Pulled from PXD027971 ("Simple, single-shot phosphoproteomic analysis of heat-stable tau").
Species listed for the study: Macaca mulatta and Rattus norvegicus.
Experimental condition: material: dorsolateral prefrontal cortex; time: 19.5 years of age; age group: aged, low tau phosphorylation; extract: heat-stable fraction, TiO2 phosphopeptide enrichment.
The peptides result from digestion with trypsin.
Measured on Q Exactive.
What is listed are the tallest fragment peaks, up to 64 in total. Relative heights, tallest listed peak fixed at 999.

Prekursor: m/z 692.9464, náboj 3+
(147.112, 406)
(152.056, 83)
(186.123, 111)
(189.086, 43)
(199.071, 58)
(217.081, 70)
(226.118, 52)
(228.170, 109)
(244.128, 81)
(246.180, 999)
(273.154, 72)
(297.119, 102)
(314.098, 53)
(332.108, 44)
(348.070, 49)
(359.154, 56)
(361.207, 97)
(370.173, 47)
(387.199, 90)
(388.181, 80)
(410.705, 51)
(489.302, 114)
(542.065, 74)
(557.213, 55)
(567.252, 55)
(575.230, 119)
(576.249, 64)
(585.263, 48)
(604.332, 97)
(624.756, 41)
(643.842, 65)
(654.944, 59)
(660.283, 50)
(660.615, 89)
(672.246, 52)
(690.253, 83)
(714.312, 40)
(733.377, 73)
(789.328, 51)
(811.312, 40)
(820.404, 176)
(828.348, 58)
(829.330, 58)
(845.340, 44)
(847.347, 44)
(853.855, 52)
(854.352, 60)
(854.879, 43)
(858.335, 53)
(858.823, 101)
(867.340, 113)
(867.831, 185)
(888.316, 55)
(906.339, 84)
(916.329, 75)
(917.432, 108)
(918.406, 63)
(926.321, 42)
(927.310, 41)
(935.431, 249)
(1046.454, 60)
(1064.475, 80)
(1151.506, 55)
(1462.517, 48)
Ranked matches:
- SGKNSQEDS[+79.9663]EDSEDKDVK	0.50
- SGKNS[+79.9663]QEDSEDSEDKDVK	0.50
Too few site-determining ions to place the modification firmly.
Assignments for the first candidate: {"147.112": "y_1", "186.123": "int(GK)", "189.086": "int(SE-CO)", "199.071": "int(SE-H2O)", "217.081": "int(SE)", "228.170": "y_2-H2O", "244.128": "int(DK)", "246.180": "y_2", "273.154": "b_3", "314.098": "int(EDS-H2O)", "332.108": "int(EDS)", "359.154": "int(DKD)", "361.207": "y_3", "370.173": "b_4-NH3", "387.199": "b_4", "410.705": "y_7 2+", "489.302": "y_4", "567.252": "y_10-H3PO4 2+", "585.263": "b_6-NH3", "604.332": "y_5", "624.756": "y_11-H3PO4 2+", "660.283": "p-H3PO4 3+", "660.615": "p-H3PO4 3+ M+1", "714.312": "b_7-NH3", "733.377": "y_6", "820.404": "y_7", "828.348": "b_8-H2O", "829.330": "b_8-NH3", "853.855": "y_15-H3PO4 2+", "854.352": "y_15-H3PO4 2+ M+1", "858.823": "b_15 2+", "867.340": "b_16-H3PO4 2+", "916.329": "b_16 2+", "917.432": "y_8-H2O", "918.406": "y_8-NH3", "935.431": "y_8", "1046.454": "y_9-H2O", "1064.475": "y_9"}